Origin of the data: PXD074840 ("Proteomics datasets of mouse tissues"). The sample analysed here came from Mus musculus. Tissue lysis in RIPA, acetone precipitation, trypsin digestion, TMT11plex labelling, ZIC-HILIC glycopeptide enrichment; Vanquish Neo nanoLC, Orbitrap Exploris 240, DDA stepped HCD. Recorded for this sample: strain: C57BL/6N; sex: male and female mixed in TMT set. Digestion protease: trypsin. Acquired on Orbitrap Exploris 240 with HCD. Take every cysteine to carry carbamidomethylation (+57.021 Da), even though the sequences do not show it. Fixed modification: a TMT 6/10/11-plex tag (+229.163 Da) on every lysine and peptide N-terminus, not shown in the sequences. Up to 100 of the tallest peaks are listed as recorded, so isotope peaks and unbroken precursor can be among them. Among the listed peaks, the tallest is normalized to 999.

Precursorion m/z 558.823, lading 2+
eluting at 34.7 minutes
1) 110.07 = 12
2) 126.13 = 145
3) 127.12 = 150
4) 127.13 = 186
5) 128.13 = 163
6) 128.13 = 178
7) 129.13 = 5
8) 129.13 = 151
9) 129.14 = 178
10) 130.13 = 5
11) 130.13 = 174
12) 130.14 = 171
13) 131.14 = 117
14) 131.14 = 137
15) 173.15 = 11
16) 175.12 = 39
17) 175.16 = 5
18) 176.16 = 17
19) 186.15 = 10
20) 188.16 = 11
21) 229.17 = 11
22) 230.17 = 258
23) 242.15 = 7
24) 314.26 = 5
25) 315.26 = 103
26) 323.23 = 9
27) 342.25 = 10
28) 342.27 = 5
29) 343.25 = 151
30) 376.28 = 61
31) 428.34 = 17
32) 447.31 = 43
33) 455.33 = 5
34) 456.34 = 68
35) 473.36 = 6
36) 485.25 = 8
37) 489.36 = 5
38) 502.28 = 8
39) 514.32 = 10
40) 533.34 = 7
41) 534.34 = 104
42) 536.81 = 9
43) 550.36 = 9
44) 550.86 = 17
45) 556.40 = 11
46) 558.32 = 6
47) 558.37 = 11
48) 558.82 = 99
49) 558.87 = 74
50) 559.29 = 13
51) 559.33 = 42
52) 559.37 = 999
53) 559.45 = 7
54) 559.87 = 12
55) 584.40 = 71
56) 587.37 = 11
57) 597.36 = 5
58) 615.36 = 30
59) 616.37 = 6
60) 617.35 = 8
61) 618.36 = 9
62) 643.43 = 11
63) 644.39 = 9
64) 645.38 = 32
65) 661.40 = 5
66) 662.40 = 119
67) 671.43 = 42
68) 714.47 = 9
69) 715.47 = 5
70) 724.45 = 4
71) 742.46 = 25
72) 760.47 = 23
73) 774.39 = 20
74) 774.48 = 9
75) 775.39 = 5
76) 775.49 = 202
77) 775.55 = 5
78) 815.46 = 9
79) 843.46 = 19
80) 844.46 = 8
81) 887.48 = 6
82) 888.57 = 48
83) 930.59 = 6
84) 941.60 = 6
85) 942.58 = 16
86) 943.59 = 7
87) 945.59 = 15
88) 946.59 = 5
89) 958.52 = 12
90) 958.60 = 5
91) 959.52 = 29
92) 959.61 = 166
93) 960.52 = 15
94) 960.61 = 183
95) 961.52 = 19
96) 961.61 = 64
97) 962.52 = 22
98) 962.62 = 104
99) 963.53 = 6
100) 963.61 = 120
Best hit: IGNTPMVR (98%)
Modifications: only the fixed ones
Formula: C45[13C]4H86N13[15N]O13S
Protein's organism: Mus musculus
Observed mass: 1115.631 Da
Assignments:
230.17,whole tag
127.13,tag reporter
128.13,tag reporter
129.14,tag reporter
130.13,tag reporter
130.14,tag reporter
128.13,tag reporter
343.25,b1
129.13,tag reporter
127.12,tag reporter
126.13,tag reporter
131.14,tag reporter
131.14,tag reporter
315.26,a1
558.82,p++
559.33,p++ isotope
175.12,y1
615.36,b4
774.39,y7
843.46,b6
587.37,a4
514.32,b3
815.46,a6
844.46,b6 isotope
502.28,y4
485.25,y4-NH3
616.37,b4 isotope
597.36,b4-H2O
130.13,tag reporter
129.13,tag reporter
775.39,y7 isotope